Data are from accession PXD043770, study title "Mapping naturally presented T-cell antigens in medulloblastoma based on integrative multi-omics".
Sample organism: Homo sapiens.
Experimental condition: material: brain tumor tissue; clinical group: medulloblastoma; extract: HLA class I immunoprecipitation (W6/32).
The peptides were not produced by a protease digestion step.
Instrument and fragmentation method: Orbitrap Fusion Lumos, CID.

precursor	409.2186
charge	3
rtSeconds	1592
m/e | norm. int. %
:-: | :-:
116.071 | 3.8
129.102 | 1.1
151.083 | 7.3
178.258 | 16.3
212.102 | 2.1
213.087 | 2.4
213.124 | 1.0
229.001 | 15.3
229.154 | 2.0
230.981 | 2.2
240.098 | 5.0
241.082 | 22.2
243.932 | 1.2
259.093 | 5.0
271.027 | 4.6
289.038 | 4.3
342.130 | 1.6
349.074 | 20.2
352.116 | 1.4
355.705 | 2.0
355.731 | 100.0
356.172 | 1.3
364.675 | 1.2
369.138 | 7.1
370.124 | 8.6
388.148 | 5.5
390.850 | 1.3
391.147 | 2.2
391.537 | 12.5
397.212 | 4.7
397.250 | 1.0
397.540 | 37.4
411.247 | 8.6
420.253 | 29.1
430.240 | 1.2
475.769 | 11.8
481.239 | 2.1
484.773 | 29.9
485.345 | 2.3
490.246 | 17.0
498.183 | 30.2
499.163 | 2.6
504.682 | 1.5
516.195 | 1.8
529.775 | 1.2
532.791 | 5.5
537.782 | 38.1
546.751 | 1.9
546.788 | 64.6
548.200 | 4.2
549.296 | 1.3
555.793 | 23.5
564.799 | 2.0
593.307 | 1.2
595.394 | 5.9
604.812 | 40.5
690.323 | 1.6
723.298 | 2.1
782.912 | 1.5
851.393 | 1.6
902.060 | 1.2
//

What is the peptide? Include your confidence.
#1 QEEEPQKKLP [99%]

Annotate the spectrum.
| m/z | ion |
|---|---|
| 116.071 | y1+ |
| 229.154 | y2+ |
| 485.345 | y4+ |
| 355.731 | y6++ |
| 420.253 | y7++ |
| 484.773 | y8++ |
| 549.296 | y9++ |
| 516.195 | b4+ |
| 555.793 | b9++ |
| 411.247 | y7-H2O++ |
| 475.769 | y8-H2O++ |
| 240.098 | b2-H2O+ |
| 241.082 | b2-NH3+ |
| 369.138 | b3-H2O+ |
| 370.124 | b3-NH3+ |
| 498.183 | b4-H2O+ |
| 499.163 | b4-NH3+ |
| 723.298 | b6-H2O+ |
| 851.393 | b7-H2O+ |
| 490.246 | b8-H2O++ |
| 546.788 | b9-H2O++ |
| 259.093 | int. EE |
| 595.394 | int. PQKKL |

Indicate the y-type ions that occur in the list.
y1, y2, y4, y6, y7, y8 and y9.

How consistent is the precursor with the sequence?
We calculate m/z 409.2189, so the error is -0.9 ppm.

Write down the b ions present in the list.
b4 and b9.